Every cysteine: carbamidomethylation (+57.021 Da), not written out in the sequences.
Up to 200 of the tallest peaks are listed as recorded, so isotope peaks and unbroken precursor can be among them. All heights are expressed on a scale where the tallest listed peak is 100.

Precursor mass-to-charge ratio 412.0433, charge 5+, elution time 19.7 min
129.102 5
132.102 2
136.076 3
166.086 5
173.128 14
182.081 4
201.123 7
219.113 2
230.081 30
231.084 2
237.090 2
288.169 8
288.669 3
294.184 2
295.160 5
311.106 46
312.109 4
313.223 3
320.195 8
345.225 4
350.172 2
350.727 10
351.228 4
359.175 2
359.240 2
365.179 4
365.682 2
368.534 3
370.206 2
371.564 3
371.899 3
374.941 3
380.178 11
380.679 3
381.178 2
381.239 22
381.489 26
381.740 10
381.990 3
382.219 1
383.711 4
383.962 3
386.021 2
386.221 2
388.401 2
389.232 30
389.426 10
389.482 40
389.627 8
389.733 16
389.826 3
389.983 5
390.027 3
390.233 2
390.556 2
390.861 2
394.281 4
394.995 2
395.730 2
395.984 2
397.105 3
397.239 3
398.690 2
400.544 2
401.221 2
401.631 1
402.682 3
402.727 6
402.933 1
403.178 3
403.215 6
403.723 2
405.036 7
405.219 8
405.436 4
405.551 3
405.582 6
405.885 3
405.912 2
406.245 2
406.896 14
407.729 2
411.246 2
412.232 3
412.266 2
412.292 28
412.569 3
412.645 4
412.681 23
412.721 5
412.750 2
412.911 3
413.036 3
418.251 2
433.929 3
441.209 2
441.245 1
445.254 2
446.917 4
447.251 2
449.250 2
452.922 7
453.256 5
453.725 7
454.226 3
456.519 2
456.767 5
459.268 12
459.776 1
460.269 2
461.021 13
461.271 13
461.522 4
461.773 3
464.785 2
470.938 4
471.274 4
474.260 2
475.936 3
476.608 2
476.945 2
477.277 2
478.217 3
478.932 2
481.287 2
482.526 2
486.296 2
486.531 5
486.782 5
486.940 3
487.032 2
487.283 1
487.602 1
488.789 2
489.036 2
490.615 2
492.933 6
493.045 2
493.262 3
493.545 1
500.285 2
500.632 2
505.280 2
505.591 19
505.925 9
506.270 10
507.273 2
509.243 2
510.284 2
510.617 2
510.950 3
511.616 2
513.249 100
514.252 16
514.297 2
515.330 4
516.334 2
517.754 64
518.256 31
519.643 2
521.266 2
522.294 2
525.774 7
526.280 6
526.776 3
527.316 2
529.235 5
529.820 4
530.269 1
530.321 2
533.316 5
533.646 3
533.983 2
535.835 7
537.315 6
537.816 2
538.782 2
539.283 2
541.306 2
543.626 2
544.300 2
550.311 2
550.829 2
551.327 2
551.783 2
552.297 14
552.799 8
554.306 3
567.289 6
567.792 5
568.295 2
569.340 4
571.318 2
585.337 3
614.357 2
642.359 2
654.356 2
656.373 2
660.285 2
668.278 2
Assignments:
* 132.102 = y1 +L
* 345.225 = y3 +GR
* 459.268 = y4 +N
* 294.184 = y5^2 +K
* 350.727 = y6^2 +I
* 529.820 = y9^2 +TKE
* 433.929 = y11^3 +LQ
* 519.643 = y13^3 +KE
* 500.285 = b5
* 550.311 = b10^2
* 614.357 = b11^2 +K
* 452.922 = b12^3 +E
* 490.615 = b13^3 +I
* 533.316 = b14^3 +K
* 406.245 = y7-18^2
* 585.337 = y10-17^2
* 370.206 = b7-18^2
* 541.306 = b10-18^2
* 351.228 = y6^2 M+1
* 453.256 = b12^3 M+1
* 460.269 = y4 M+1
* 530.321 = y9^2 M+1
* 533.646 = b14^3 M+1
* 533.983 = b14^3 M+2
Top hit: SKGNLKELQTKEIKNGRL
Conf.: 90%
Other candidates: none close
Intensity explained: 7%
Cleavages seen: 10 of 17
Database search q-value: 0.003
Protein: Chlorophyll a-b binding protein, chloroplastic (LhcI-3, Q75VY8)
Residues: 175-192
Taxon: Chlamydomonas reinhardtii
Precursor neutral mass: 2055.180 Da
Order taken from the database: S1-L5, K6-E7, L8-Q9, G16-R17

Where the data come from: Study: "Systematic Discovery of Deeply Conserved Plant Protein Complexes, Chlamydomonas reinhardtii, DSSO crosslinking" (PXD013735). The sample analysed here came from Chlamydomonas reinhardtii. For digestion, chymotrypsin was used. Fragmentation: CID; instrument: Orbitrap Fusion Lumos.